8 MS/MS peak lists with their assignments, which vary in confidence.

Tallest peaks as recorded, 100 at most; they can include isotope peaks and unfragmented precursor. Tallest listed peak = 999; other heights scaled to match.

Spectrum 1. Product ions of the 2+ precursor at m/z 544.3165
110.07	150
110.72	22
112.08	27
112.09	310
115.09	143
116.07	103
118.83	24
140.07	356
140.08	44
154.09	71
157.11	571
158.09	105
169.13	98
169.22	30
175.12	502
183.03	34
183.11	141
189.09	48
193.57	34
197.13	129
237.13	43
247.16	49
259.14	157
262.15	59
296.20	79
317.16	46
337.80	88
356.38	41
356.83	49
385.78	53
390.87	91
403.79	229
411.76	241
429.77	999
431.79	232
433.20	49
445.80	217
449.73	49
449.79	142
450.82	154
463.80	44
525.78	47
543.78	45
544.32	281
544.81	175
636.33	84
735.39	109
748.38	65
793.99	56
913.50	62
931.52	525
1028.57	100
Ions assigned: y1 +R = 175.12, y6 = 636.33, y7 +V = 735.39, y9 +PV = 931.52, b9 = 913.50, y1-H2O = 157.11, y1-NH3 = 158.09, y2-NH3 = 259.14, y4-NH3 = 433.20, b2-NH3 = 237.13, int PVV = 296.20, imm R-NH3 = 112.09
Proposed peptide: RPVVVSSSTR
How sure: highly likely, 90%
Also possible: -
Intensity explained: 34%
Order taken from the database: P2-V3, V5-T9

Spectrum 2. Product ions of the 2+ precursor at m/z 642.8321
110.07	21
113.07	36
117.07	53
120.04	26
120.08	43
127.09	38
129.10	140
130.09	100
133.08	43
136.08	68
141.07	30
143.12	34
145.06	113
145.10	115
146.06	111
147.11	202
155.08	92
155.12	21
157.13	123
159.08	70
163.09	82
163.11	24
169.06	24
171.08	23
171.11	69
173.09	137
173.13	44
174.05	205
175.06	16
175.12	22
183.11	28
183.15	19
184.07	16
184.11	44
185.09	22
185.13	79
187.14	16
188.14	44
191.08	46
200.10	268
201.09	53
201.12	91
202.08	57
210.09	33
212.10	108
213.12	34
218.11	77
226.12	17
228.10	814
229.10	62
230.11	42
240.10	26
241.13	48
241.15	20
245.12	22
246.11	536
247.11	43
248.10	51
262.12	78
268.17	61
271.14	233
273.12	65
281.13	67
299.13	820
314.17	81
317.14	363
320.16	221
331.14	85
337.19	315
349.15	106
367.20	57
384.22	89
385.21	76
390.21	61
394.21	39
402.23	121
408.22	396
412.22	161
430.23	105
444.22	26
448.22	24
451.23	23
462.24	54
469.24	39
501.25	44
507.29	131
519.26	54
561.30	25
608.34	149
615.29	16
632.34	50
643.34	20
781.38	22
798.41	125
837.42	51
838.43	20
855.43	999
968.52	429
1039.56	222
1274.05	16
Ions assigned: y1 +R = 175.12, y7 = 855.43, y8 +L = 968.52, b2 +QT = 230.11, b3 +S = 317.14, b4 +L = 430.23, b7 +DHV = 781.38, y7-H2O = 837.42, b2-H2O = 212.10, b3-H2O = 299.13, b4-H2O = 412.22, a4 = 402.23, int DHVV = 451.23, imm H = 110.07
Proposed peptide: QTSLDHVVETR
How sure: more likely than not, 70%
Also possible: something else (less likely, 30%)

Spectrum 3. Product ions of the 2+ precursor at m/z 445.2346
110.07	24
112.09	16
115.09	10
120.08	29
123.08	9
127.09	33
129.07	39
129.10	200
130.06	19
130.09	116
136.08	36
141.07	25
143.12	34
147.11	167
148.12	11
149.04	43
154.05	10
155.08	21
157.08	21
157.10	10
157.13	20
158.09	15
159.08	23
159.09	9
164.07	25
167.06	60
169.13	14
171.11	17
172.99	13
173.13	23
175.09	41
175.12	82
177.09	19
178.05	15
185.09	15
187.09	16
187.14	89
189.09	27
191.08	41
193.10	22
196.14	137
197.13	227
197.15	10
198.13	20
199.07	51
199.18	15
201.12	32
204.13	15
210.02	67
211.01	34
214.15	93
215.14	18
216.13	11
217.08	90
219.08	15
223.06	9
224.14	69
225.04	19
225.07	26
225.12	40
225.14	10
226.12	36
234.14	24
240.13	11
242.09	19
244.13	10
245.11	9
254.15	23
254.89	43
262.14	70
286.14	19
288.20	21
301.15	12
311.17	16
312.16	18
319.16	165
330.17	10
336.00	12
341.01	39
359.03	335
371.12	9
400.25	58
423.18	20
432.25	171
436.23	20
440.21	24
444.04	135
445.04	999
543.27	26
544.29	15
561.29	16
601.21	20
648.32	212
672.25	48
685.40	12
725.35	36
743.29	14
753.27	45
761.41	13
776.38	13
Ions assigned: y1 +K = 147.11, y2 +D = 262.14, y3 +G = 319.16, y4 +L = 432.25, y5 +E = 561.29, y6 +S = 648.32, y7 +L = 761.41, y1-H2O = 129.10, y1-NH3 = 130.09, y2-H2O = 244.13, y2-NH3 = 245.11, y3-H2O = 301.15, y5-H2O = 543.27, b2-H2O = 224.14, b2-NH3 = 225.12, b3-H2O = 311.17, b3-NH3 = 312.16, b4-H2O = 440.21, b7-H2O = 725.35, a2 = 214.15, parent-H2O^2+ = 436.23, int LGD = 286.14, int LSE = 330.17, y1 iso1 = 148.12
Proposed peptide: QLSELGDK
How sure: almost certain, 99%
Also possible: -
Intensity explained: 29%
Order taken from the database: none

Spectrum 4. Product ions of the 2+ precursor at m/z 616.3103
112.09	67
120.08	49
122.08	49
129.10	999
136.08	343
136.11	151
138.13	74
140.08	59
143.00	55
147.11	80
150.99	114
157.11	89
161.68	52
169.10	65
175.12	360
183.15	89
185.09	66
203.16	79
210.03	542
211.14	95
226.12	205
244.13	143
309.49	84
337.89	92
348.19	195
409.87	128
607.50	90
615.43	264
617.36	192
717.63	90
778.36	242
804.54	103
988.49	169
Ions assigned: y1 +K = 147.11, y4 +SGG = 348.19, y8 = 778.36, y10 +PL = 988.49, b2 +KD = 244.13, y1-H2O = 129.10, b2-H2O = 226.12
Proposed peptide: KDPLESVDSGGK
How sure: highly likely, 90%
Also possible: -
Intensity explained: 37%
Order taken from the database: K1-D2, P3-L4, E5-D8, S9-G11

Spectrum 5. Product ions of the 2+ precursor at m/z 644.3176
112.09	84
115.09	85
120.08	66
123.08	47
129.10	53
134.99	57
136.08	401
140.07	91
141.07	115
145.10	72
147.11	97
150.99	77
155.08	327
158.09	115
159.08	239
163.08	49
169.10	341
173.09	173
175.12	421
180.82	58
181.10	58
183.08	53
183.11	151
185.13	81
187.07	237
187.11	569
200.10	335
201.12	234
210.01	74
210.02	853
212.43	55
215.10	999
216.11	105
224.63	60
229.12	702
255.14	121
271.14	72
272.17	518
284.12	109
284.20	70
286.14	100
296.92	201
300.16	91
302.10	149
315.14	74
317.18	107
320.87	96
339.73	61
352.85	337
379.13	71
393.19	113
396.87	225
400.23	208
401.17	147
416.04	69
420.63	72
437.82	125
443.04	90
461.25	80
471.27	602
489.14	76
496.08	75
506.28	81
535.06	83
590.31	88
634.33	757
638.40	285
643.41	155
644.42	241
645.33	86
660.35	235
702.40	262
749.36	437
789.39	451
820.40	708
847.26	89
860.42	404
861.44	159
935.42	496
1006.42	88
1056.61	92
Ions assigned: y1 +R = 175.12, y4 +SQA = 461.25, y6 +AQ = 660.35, y7 +E = 789.39, y8 +A = 860.42, b2 +LD = 229.12, b3 +A = 300.16, y1-NH3 = 158.09, a2 = 201.12, imm R-NH3 = 112.09
Proposed peptide: LDAQAEAQSQAR
How sure: almost certain, 99%
Also possible: -
Intensity explained: 17%
Order taken from the database: L1-D2, A7-Q8, S9-A11

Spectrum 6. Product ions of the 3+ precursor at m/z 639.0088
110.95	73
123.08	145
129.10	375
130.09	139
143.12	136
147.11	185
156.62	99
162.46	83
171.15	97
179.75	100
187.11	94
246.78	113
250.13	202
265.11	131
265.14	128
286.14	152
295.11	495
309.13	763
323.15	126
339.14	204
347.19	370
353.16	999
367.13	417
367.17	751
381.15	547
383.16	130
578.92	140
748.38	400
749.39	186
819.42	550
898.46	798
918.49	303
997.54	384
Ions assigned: y1 +K = 147.11, y3 +AE = 347.19, y7 = 748.38, y8 +A = 819.42, y9 +V = 918.49, b9 = 898.46, b10 +V = 997.54, y1-H2O = 129.10, y1-NH3 = 130.09
Proposed peptide: GAQEKLEAAVVASQSVAEK
How sure: highly likely, 90%
Also possible: -
Intensity explained: 36%
Order taken from the database: G1-A9, S13-V16, A17-E18

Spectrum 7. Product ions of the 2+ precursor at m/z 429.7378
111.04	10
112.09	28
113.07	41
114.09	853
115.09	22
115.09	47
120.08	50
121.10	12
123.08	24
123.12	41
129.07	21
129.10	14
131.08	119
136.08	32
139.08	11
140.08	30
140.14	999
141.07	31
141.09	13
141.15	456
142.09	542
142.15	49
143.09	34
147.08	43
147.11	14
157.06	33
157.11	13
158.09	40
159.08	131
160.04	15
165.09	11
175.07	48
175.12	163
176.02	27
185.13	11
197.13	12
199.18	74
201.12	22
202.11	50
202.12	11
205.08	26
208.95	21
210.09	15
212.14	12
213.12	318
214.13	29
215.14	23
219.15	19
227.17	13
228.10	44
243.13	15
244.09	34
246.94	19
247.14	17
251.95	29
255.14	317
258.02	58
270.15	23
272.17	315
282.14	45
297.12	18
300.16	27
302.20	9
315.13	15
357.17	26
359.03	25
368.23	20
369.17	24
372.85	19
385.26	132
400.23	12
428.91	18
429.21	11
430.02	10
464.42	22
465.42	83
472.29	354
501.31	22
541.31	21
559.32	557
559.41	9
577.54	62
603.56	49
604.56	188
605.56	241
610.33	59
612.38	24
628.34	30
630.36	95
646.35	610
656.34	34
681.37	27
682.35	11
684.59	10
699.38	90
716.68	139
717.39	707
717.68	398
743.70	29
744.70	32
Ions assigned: y1 +R = 175.12, y2 +P = 272.17, y3 +L = 385.26, y4 +S = 472.29, y5 +S = 559.32, y6 +S = 646.35, y7 +A = 717.39, b1 +(ac)-V = 142.09, b2 +A = 213.12, b3 +S = 300.16, y1-H2O = 157.11, y1-NH3 = 158.09, y2-NH3 = 255.14, y3-NH3 = 368.23, y5-H2O = 541.31, y6-H2O = 628.34, y7-H2O = 699.38, b3-H2O = 282.14, b4-H2O = 369.17, a1 = 114.09, a2 = 185.13, int AS-CO = 131.08, int AS-H2O = 141.07, int SS-CO = 147.08, int SS-H2O = 157.06, int AS = 159.08, int SS = 175.07, int SL = 201.12, imm R-NH3 = 112.09, a1 iso1 = 115.09, b1 iso1 = 143.09, b2 iso1 = 214.13
Proposed peptide: (ac)-VASSSLPR
How sure: almost certain, 99%
Also possible: -
Intensity explained: 58%
Order taken from the database: none

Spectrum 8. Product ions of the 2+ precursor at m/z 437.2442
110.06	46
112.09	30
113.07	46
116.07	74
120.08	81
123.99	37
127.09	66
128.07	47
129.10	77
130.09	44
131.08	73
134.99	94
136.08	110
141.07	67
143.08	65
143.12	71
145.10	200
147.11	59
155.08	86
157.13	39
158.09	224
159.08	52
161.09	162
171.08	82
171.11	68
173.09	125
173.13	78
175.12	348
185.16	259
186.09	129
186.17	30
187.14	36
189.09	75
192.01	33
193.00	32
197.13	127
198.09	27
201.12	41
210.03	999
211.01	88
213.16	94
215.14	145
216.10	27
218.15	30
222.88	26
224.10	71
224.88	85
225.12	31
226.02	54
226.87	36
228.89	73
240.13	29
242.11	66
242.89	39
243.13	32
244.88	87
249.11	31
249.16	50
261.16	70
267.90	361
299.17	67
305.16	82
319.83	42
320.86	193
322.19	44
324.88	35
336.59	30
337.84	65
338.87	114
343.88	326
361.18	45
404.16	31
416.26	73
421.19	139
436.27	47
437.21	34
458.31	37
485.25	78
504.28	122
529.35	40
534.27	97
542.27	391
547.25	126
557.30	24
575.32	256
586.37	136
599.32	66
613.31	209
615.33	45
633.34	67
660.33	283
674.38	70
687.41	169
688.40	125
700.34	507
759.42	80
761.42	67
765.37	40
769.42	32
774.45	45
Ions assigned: y1 +R = 175.12, y4 +TID = 504.28, y5 +A = 575.32, y6 +I = 688.40, b2 +NA = 186.09, b3 +I = 299.17, y5-H2O = 557.30, a2 = 158.09, imm R-NH3 = 112.09
Proposed peptide: NAIATIDR
How sure: highly likely, 90%
Also possible: -
Intensity explained: 13%
Order taken from the database: N1-A2, T5-D7

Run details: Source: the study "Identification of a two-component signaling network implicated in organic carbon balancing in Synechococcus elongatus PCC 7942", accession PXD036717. The specimen is from Synechococcus elongatus PCC 7942 = FACHB-805. Proteolysis was carried out with trypsin. MS instrument: Q Exactive. Fragments with a clear isotope pattern were recalculated as singly charged ions.